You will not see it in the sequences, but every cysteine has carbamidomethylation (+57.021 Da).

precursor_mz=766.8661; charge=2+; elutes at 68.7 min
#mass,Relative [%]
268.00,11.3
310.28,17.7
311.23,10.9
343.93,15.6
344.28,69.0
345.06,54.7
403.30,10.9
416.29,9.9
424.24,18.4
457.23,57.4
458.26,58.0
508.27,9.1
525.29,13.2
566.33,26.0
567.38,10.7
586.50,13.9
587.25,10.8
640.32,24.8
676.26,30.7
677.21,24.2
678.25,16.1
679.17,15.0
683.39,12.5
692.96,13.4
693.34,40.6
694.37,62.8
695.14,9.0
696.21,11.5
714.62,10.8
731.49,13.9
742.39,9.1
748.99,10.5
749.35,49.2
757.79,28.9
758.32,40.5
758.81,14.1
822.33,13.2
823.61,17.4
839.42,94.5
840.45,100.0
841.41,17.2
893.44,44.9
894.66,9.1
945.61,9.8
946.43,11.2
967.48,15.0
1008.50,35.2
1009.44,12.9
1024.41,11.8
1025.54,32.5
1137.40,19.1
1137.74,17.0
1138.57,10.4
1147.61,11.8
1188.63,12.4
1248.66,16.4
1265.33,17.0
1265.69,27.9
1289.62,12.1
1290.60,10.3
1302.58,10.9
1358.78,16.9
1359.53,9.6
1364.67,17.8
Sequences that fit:
* PAVQEDAQQYLDR - near certain, 99%
Molecular formula: C65H101N19O24 | Monoisotopic mass: 1531.7267 Da | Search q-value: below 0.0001 | Protein: Uncharacterized protein (AB1Y20_000735, A0AB34K5N0) | Taxon: Prymnesium parvum | Precursor neutral mass: 1531.718 Da | Order not fixed by the main ion series: P1-A2, A7-Q8, L11-D12
Explained peaks: 403.30 = y3 +LDR; 566.33 = y4 +Y; 694.37 = y5 +Q; 893.44 = y7 +AQ; 1008.50 = y8 +D; 1137.40 = y9 +E; 1265.69 = y10 +Q; 1364.67 = y11 +V; 525.29 = b5; 640.32 = b6 +D; 839.42 = b8 +AQ; 967.48 = b9 +Q; 1358.78 = b12 +YLD; 508.27 = b5-NH3; 693.34 = b7-H2O; 822.33 = y6 or b8-NH3; 758.32 = p-H2O++; 567.38 = y4 iso1; 1009.44 = y8 iso1

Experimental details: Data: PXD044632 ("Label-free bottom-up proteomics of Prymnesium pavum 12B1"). Taxon: Prymnesium parvum. Cleaved with trypsin. Peptides were fragmented with CID and the spectra were recorded on Orbitrap Fusion. MS2 resolution: low (0.5 m/z tolerance).